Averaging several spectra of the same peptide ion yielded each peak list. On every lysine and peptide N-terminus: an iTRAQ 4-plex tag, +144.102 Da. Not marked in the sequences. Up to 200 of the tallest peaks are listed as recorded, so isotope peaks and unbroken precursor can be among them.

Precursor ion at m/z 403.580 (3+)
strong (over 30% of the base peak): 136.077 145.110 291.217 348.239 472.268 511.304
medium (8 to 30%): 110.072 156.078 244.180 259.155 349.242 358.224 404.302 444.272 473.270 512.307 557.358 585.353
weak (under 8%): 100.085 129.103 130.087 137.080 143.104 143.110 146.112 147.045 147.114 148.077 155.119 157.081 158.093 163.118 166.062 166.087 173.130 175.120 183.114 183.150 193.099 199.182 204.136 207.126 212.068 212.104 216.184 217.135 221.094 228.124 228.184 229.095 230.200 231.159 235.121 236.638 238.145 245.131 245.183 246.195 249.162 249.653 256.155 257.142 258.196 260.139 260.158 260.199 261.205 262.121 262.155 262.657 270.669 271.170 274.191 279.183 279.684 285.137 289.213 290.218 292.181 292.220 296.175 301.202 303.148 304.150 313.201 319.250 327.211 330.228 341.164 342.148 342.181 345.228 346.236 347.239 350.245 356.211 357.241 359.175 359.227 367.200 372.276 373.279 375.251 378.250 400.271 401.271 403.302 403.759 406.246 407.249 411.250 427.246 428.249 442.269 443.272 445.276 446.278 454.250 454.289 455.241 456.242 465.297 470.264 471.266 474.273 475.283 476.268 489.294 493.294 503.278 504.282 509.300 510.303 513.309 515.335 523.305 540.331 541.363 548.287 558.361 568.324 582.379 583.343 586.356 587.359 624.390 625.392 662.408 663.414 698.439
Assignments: y1 +K at 291.217; y2 +G at 348.239; y3 +Y at 511.304; y3²⁺ at 256.155; y4 +L at 624.390; b1 +V at 244.180; b2 +N at 358.224; b3 +N at 472.268; b4 +I at 585.353; b5 +L at 698.439; y1-NH3 at 274.191; y3-H2O at 493.294; b3-NH3 at 455.241; b4-NH3 at 568.324; a1 at 216.184; a2 at 330.228; a3 at 444.272; a4 at 557.358; internal-YG-CO at 193.099; internal-YG at 221.094; internal-NN at 229.095; internal-NNI at 342.181; internal-NILY at 504.282; imm Y at 136.077; tag ion at 145.110; imm Y isotope at 137.080; tag ion isotope at 146.112; b1 isotope at 245.183; y1 isotope at 292.220; y2 isotope at 349.242; y2 2nd isotope at 350.245; b2 isotope at 359.227; a3 isotope at 445.276; a3 2nd isotope at 446.278; b3-NH3 isotope at 456.242; b3 isotope at 473.270; b3 2nd isotope at 474.273; y3 isotope at 512.307; y3 2nd isotope at 513.309; a4 isotope at 558.361; b4 isotope at 586.356; b4 2nd isotope at 587.359; y4 isotope at 625.392
Sequence: VNNILYGK (very high)
Theoretical neutral mass: 1207.7168 Da | Intensity explained: 71% | Bond coverage: 7 of 7 | Protein: Inositol-3-phosphate synthase 1 (INO1, Q8I3Y8) | Organism: Plasmodium falciparum

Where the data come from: In terms of species, the sample is from Plasmodium falciparum. The fragments were produced by HCD.